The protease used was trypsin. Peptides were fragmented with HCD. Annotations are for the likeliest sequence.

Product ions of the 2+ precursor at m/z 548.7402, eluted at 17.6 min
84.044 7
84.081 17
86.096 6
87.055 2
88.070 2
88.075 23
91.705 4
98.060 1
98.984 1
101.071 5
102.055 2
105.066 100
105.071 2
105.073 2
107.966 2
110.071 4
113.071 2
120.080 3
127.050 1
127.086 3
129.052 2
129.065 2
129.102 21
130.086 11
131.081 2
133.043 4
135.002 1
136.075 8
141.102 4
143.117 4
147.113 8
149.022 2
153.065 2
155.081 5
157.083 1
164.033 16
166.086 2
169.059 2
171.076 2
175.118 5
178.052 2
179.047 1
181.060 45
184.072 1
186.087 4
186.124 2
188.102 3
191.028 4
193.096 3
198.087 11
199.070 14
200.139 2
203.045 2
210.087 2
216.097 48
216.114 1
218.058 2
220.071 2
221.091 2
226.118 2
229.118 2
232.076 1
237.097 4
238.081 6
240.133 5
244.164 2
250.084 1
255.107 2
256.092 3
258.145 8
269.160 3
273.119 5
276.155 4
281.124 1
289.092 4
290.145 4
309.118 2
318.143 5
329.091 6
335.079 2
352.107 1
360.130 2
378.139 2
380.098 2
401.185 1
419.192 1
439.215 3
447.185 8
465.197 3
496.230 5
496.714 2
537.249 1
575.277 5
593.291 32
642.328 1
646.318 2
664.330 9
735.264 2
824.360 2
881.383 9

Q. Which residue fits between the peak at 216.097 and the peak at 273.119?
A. A residue mass of 57.021, that of glycine (G), matches the observed gap of 57.022.

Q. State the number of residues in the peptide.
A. The peptide is 10 residues long.

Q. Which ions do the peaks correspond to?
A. 147.113 (y1+), 276.155 (y2+), 439.215 (y3+), 593.291 (y5+), 664.330 (y6+), 824.360 (y7+), 881.383 (y8+), 216.097 (b2+), 273.119 (b3+), 129.102 (y1-H2O+), 130.086 (y1-NH3+), 258.145 (y2-H2O+), 575.277 (y5-H2O+), 646.318 (y6-H2O+), 496.714 (y9-NH3++), 198.087 (b2-H2O+), 199.070 (b2-NH3+), 255.107 (b3-H2O+), 256.092 (b3-NH3+), 188.102 (a2+), 226.118 (internal APG), 318.143 (internal PGY), 447.185 (internal PGYE), 84.044 (imm(E-H2O)), 84.081 (imm(K-NH3)), 101.071 (imm(Q)), 102.055 (imm(E)), 133.043 (imm(C(cam))), 136.075 (imm(Y))

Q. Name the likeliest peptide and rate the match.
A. SQGC(cam)APGYEK
Estimated probability: 99%

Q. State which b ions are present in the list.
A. b2 and b3.